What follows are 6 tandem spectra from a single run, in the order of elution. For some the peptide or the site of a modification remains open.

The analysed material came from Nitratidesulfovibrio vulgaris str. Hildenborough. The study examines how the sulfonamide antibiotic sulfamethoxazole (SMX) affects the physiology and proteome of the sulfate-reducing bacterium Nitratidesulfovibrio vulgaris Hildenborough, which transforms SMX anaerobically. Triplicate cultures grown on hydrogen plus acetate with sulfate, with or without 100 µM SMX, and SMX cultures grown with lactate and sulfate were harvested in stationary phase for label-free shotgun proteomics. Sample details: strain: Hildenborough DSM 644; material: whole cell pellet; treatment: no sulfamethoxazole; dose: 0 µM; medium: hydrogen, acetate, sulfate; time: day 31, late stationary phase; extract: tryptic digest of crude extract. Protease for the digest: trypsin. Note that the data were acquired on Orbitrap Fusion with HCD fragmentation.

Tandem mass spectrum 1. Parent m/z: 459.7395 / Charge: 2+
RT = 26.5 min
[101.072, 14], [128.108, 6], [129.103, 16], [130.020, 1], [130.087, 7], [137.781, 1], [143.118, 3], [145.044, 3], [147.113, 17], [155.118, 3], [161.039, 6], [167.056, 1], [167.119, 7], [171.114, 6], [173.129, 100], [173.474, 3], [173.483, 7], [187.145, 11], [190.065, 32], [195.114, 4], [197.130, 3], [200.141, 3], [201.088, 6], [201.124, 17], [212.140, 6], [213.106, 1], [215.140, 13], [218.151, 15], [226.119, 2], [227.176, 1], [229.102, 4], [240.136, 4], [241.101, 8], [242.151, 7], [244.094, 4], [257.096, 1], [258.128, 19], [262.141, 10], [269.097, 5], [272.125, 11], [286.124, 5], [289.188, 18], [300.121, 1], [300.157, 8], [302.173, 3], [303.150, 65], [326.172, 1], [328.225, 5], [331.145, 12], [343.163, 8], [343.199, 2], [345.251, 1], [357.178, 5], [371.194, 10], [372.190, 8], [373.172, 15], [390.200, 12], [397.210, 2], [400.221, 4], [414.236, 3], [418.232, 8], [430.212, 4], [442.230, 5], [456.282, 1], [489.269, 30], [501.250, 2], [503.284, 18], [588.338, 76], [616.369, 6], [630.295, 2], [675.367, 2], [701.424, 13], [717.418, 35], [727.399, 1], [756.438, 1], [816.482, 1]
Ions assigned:
m/z 129.103: y1-H2O
m/z 130.087: y1-NH3
m/z 143.118: internal VA-CO
m/z 147.113: y1
m/z 171.114: internal VA
m/z 190.065: a1
m/z 200.141: y2-H2O
m/z 201.088: internal AE
m/z 201.124: y2-NH3
m/z 218.151: y2
m/z 272.125: internal AEA
m/z 289.188: y3
m/z 300.157: internal VAE
m/z 303.150: a2
m/z 331.145: b2
m/z 343.163: internal AEAA
m/z 371.194: internal VAEA
m/z 400.221: y4-H2O
m/z 418.232: y4
m/z 430.212: b3
m/z 489.269: y5
m/z 501.250: b4
m/z 588.338: y6
m/z 630.295: b5
m/z 701.424: y7
Candidate: (+57.02)-C(+57.02)IVAEAAK
Confidence: 0.75
Lower-ranked matches: -

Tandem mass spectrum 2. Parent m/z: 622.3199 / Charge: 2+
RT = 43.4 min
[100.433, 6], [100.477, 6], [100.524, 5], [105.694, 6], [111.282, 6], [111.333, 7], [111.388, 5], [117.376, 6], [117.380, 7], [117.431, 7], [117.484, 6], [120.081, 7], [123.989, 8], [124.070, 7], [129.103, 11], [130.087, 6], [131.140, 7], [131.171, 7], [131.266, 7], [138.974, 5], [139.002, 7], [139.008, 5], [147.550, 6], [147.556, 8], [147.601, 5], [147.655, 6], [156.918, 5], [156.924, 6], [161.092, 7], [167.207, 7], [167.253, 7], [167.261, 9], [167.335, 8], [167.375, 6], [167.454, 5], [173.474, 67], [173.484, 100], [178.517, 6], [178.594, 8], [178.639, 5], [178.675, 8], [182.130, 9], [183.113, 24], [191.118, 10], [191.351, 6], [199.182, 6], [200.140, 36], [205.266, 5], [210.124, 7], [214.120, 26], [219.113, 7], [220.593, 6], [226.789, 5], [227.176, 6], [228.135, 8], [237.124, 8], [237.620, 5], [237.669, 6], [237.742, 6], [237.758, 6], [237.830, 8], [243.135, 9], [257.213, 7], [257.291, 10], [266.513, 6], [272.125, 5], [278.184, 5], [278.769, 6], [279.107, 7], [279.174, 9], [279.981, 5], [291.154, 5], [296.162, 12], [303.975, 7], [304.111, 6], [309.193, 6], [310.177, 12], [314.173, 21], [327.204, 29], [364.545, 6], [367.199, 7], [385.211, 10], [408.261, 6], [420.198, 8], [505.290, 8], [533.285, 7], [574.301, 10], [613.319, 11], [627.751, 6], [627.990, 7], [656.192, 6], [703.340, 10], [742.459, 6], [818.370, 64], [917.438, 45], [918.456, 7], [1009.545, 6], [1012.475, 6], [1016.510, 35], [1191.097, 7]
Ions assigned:
m/z 129.103: y1-H2O
m/z 130.087: y1-NH3
m/z 200.140: a2
m/z 210.124: b2-H2O
m/z 228.135: b2
m/z 309.193: b3-H2O
m/z 310.177: b3-NH3
m/z 314.173: internal VVN(+0.98)
m/z 327.204: b3
m/z 408.261: b4-H2O
m/z 574.301: y5
m/z 613.319: precursor-H2O^2
m/z 703.340: y6
m/z 818.370: y7
m/z 917.438: y8
m/z 1016.510: y9
Candidate: QVVVN(+0.98)EGPSWK
Confidence: 0.99
Lower-ranked matches: -

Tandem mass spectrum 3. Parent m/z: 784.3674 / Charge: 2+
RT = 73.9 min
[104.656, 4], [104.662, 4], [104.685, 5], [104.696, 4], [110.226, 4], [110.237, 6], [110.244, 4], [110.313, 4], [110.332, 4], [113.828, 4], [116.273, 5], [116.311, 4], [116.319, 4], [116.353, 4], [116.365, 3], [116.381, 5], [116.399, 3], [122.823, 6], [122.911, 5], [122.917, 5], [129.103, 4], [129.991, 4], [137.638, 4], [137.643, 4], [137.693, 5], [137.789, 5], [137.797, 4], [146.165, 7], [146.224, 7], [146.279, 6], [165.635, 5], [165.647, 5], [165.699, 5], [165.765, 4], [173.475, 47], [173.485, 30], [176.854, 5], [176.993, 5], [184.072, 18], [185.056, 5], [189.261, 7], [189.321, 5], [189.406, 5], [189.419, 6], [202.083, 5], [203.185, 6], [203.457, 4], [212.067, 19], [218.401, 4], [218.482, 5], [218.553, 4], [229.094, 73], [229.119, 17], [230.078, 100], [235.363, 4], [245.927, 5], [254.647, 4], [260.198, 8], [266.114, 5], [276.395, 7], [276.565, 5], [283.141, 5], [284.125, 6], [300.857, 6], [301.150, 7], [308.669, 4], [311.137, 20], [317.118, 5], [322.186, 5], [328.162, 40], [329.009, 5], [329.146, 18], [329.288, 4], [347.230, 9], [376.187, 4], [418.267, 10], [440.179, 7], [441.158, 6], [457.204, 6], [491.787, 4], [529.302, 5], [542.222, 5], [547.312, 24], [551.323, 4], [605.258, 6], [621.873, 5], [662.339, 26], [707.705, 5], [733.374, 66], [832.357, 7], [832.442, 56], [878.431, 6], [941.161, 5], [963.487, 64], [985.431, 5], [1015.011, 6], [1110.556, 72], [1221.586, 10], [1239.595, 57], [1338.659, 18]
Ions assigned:
m/z 129.103: y1-H2O
m/z 202.083: a2
m/z 212.067: b2-H2O
m/z 229.119: internal VE
m/z 230.078: b2
m/z 260.198: y2
m/z 301.150: a3
m/z 311.137: b3-H2O
m/z 329.146: b3
m/z 347.230: y3
m/z 376.187: internal VEF
m/z 418.267: y4
m/z 440.179: b4-H2O
m/z 529.302: y5-H2O
m/z 547.312: y5
m/z 605.258: b5
m/z 662.339: y6
m/z 733.374: y7
m/z 832.442: y8
m/z 963.487: y9
m/z 1110.556: y10
m/z 1221.586: y11-H2O
m/z 1239.595: y11
m/z 1338.659: y12
Candidate: NN(+0.98)VEFMVADEASLK
Confidence: 0.70
Lower-ranked matches: N(+0.98)NVEFMVADEASLK [0.25]

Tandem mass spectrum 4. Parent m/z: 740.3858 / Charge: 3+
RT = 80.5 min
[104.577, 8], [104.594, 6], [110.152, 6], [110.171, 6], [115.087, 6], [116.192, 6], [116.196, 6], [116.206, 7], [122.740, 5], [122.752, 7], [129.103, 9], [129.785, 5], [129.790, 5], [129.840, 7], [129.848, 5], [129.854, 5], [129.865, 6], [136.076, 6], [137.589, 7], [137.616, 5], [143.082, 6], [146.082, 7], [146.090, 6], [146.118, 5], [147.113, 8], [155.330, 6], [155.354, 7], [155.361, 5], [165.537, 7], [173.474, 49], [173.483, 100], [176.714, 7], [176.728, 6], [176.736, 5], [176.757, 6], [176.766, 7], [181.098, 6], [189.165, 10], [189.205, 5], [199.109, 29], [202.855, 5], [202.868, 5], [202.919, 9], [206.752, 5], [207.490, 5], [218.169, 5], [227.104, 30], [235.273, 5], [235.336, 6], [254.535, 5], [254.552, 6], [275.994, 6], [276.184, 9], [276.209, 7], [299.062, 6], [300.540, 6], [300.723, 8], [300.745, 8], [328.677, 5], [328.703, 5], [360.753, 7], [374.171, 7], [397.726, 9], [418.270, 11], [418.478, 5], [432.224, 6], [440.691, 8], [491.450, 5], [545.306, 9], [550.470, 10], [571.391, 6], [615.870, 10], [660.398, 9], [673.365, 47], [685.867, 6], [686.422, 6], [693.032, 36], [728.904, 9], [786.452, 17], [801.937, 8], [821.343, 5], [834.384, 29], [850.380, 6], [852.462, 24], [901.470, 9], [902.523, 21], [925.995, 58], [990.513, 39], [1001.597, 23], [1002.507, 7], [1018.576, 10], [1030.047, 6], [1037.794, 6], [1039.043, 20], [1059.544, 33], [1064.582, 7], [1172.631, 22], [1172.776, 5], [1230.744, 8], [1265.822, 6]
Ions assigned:
m/z 115.087: a2
m/z 129.103: y1-H2O
m/z 143.082: b2
m/z 147.113: y1
m/z 374.171: internal PEF
m/z 418.270: y4
m/z 615.870: y11^2
m/z 660.398: y6
m/z 693.032: y18^3
m/z 728.904: y13-NH3^2
m/z 801.937: y14^2
m/z 852.462: y15^2
m/z 902.523: y8
m/z 925.995: y16^2
m/z 990.513: y17^2
m/z 1001.597: y9
m/z 1030.047: y18-H2O^2
m/z 1039.043: y18^2
m/z 1230.744: y11
Candidate: AAPEFTEQN(+0.98)TKVELLETGIK
Confidence: 0.80
Lower-ranked matches: AAPEFTEQ(+0.98)NTKVELLETGIK [0.20]

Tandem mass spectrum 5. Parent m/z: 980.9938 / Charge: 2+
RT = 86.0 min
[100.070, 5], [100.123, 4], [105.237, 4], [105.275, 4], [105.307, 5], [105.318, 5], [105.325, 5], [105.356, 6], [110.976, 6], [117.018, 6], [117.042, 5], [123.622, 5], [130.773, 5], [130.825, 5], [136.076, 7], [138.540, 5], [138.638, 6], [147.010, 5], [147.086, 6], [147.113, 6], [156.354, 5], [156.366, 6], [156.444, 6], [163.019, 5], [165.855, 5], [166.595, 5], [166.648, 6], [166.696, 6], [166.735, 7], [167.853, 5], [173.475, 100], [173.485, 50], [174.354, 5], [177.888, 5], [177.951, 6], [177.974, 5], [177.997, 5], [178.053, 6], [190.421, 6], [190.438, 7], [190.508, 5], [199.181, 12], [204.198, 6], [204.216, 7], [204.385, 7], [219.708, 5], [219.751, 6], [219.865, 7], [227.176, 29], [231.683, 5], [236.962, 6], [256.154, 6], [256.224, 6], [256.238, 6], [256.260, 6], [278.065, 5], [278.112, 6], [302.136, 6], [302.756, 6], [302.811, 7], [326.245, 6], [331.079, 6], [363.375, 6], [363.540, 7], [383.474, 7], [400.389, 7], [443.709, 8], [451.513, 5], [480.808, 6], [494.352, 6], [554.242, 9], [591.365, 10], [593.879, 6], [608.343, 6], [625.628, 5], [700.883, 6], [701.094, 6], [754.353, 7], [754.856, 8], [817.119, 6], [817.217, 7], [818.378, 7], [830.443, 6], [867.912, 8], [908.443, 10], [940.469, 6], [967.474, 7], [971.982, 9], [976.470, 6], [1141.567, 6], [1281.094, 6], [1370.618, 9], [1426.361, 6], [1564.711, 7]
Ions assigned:
m/z 136.076: imm. Y
m/z 147.113: y1
m/z 199.181: a2
m/z 227.176: b2
m/z 326.245: b3
m/z 591.365: b6
m/z 608.343: y5
m/z 754.353: y13^2
m/z 754.856: y13^2 isotope
m/z 818.378: y15^2
m/z 867.912: y16^2
m/z 967.474: b9
m/z 1564.711: y14
Candidate: LLVAGHTC(+57.02)N(+0.98)LGTDAYNLK
Confidence: 0.85
Lower-ranked matches: -

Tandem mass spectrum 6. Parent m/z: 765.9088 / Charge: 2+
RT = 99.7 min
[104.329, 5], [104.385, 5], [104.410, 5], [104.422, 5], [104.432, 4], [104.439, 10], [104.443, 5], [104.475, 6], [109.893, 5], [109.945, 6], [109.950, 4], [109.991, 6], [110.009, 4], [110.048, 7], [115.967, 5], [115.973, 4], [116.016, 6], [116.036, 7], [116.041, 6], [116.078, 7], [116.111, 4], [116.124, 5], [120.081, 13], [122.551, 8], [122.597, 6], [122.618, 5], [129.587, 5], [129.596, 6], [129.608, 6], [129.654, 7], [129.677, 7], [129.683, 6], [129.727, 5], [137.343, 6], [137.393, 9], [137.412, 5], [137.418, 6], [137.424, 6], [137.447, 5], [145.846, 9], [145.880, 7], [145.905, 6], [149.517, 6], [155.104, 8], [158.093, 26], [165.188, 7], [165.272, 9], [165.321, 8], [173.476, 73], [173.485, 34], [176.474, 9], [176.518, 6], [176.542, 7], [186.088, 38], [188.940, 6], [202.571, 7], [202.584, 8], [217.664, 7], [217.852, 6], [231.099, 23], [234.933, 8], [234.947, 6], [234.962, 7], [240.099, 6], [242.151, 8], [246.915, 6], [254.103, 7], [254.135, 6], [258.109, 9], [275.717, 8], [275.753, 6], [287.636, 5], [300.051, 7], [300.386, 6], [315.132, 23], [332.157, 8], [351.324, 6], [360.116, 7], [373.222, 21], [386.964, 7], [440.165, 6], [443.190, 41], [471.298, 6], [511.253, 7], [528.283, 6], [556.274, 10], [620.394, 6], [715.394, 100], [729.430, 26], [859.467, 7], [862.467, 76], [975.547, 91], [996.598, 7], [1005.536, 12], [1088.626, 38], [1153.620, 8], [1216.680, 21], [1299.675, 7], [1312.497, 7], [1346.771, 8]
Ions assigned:
m/z 120.081: imm. F
m/z 158.093: a2
m/z 186.088: b2
m/z 315.132: b3
m/z 443.190: b4
m/z 471.298: internal ILFP
m/z 528.283: a5
m/z 556.274: b5
m/z 715.394: y6
m/z 862.467: y7
m/z 975.547: y8
m/z 1088.626: y9
Candidate: (+57.02)-GAEQILFPC(+57.02)LVAR
Confidence: 0.75
Lower-ranked matches: -